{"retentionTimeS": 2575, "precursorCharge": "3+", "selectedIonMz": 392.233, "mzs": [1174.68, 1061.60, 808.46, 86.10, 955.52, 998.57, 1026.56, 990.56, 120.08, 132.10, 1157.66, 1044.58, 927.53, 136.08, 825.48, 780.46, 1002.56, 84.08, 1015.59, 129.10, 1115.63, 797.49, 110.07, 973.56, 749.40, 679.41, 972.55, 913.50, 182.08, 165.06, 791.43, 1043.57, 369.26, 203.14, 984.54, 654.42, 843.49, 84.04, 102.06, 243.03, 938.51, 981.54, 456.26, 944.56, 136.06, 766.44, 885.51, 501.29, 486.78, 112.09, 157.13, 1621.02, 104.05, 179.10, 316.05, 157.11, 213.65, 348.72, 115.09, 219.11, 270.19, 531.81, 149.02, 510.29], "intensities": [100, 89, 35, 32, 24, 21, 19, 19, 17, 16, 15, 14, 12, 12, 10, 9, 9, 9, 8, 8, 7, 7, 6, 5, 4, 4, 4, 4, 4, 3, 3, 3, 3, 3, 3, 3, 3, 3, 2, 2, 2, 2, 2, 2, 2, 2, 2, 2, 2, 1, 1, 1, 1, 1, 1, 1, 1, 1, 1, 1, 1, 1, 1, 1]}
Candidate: no peptide assigned
Observed mass: 1173.677 Da

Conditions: Sample origin: Homo sapiens. Sample conditions: extract: MHC class I immunoprecipitated peptides. Enzyme: none (no digestion step). The spectra were recorded on orbitrap.